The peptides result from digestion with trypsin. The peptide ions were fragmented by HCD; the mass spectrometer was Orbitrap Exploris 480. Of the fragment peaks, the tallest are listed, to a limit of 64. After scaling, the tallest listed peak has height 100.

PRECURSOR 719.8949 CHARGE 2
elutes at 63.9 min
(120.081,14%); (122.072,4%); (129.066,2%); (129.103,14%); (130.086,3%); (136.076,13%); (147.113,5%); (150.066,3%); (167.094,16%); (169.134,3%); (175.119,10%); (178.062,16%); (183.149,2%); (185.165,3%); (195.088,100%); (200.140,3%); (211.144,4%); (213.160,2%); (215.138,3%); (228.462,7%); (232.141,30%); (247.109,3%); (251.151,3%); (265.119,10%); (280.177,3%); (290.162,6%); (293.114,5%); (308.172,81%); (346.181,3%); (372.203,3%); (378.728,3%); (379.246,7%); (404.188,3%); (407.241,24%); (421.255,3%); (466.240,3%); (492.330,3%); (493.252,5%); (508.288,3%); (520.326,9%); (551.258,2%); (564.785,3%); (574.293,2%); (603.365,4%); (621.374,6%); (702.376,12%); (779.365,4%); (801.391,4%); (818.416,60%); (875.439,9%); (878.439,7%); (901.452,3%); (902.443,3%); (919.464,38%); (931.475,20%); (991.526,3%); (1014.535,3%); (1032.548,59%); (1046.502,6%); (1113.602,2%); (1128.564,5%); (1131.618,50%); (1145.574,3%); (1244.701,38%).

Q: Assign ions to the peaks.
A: 175.119: y1 +R; 232.141: y2 +G; 404.188: y4 +GD; 574.293: y6 +GI; 818.416: y8 +PF; 919.464: y9 +T; 1032.548: y10 +L; 1131.618: y11 +V; 1244.701: y12 +L; 195.088: b2 +GH; 308.172: b3 +L; 407.241: b4 +V; 520.326: b5 +L; 621.374: b6 +T; 801.391: y8-NH3; 901.452: y9-H2O; 902.443: y9-NH3; 1014.535: y10-H2O; 1113.602: y11-H2O; 290.162: b3-H2O; 603.365: b6-H2O; 167.094: a2; 280.177: a3; 379.246: a4; 492.330: a5; 185.165: internal LV-CO; 213.160: internal LV; 215.138: internal LT; 251.151: internal HL; 120.081: imm. F

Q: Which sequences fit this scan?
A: GHLVLTPFGIGDGR [0.99]

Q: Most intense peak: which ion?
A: You are looking at b2 at m/z 195.088, which corresponds to the first 2 residues (GH), charge 1+.